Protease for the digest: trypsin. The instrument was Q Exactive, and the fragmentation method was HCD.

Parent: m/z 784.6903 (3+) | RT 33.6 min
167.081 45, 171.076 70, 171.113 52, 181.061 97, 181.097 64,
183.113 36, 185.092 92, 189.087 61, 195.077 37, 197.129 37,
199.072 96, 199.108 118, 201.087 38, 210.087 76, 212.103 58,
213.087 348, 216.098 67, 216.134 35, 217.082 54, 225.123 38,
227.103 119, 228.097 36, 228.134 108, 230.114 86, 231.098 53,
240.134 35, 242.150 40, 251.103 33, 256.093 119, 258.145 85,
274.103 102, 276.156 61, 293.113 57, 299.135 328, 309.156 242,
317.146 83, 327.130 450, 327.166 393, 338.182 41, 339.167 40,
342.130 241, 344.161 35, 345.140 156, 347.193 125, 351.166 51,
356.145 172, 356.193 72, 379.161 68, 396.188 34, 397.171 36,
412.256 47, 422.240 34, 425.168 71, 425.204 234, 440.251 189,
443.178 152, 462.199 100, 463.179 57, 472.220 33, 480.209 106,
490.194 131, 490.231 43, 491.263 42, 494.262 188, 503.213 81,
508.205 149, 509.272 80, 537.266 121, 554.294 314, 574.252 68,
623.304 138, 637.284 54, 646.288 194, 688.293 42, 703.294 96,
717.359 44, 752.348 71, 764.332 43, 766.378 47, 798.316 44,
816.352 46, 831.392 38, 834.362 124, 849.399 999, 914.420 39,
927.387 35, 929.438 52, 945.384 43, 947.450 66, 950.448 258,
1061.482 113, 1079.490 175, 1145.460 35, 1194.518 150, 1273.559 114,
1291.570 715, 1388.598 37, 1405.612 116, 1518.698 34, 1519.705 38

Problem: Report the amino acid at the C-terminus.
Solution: It is lysine (K).

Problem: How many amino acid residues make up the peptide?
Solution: The peptide is 21 residues long.

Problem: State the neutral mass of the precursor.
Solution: It is 2351.049 Da, since (m/z − 1.00728) × 3 gives that value.

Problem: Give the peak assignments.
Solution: y2 +EK 276.156; y3 +A 347.193; y4 +F 494.262; y5 +E 623.304; y6 +E 752.348; y7 +P 849.399; y7(2+) 425.204; y8 +T 950.448; y9 +E 1079.490; y10 +D 1194.518; y11 +P 1291.570; y11(2+) 646.288; y12 +N 1405.612; y13 +L 1518.698; b2 +ES 217.082; b3 +G 274.103; b4 +A 345.140; b5 +Y 508.205; b8 +PTQ 834.362; b9 +L 947.450; b10 +N 1061.482; b12 +PD 1273.559; y2-18 258.145; y7-18 831.392; y11-18(2+) 637.284; y12-17 1388.598; y16-17(2+) 914.420; b2-18 199.072; b3-18 256.093; b4-18 327.130; b5-18 490.194; b7-18 688.293; b8-18 816.352; b9-18 929.438; a2 189.087; a4 317.146; a5 480.209; int(PT-28) 171.113; int(PT-18) 181.097; int(PD-28) 185.092; int(PT) 199.108; int(AE) 201.087; int(NP) 212.103; int(PD) 213.087; int(SGA) 216.098; int(PE) 227.103; int(LN) 228.134; int(TQ) 230.114; int(ET) 231.098; int(QL) 242.150; int(PTQ-18) 309.156; int(PTQ) 327.166; int(PDE) 342.130; int(PEE) 356.145; int(QLN) 356.193; int(SGAY) 379.161; int(PTQL) 440.251; int(PDET) 443.178; int(YPTQ) 490.231; int(PEEF) 503.213; int(PTQLN) 554.294; int(PEEFA) 574.252; int(PEEFAE) 703.294; y13 iso1 1519.705

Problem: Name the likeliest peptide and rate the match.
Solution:
- ESGAYPTQLNPDETPEEFAEK	confident, 99%